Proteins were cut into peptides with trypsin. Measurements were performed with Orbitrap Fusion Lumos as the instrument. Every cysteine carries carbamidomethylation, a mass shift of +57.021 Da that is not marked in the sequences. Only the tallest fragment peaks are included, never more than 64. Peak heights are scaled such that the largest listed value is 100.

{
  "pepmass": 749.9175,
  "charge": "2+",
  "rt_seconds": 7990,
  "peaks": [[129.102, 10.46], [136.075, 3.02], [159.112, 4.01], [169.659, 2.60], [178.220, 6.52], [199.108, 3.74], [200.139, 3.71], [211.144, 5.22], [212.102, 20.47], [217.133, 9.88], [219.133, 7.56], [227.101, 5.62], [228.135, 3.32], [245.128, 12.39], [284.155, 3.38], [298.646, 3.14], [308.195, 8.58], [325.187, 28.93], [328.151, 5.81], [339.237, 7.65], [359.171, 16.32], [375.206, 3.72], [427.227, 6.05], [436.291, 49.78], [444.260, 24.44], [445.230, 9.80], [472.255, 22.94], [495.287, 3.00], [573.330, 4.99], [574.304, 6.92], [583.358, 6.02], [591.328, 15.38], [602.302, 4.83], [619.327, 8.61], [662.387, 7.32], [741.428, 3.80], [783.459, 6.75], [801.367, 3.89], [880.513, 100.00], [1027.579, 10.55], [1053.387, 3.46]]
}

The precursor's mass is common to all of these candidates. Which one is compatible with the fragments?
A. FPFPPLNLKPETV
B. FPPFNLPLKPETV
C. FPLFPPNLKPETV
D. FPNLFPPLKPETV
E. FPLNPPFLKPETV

Selected: D, FPNLFPPLKPETV.

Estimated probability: 99%
Peak annotations:
m/z 219.13: y2
m/z 445.23: y4
m/z 573.33: y5
m/z 783.46: y7
m/z 880.51: y8
m/z 1027.58: y9
m/z 245.13: b2
m/z 359.17: b3
m/z 472.26: b4
m/z 619.33: b5
m/z 602.30: b5-NH3
m/z 217.13: a2
m/z 444.26: a4
m/z 591.33: a5
m/z 199.11: internal-PE-CO
m/z 200.14: internal-NL-CO
m/z 211.14: internal-PL
m/z 212.10: internal-PN
m/z 227.10: internal-PE
m/z 228.14: internal-NL
m/z 308.20: internal-PPL
m/z 325.19: internal-PNL
m/z 328.15: internal-PET
m/z 339.24: internal-PLK
m/z 436.29: internal-PPLK
m/z 662.39: internal-PPLKPE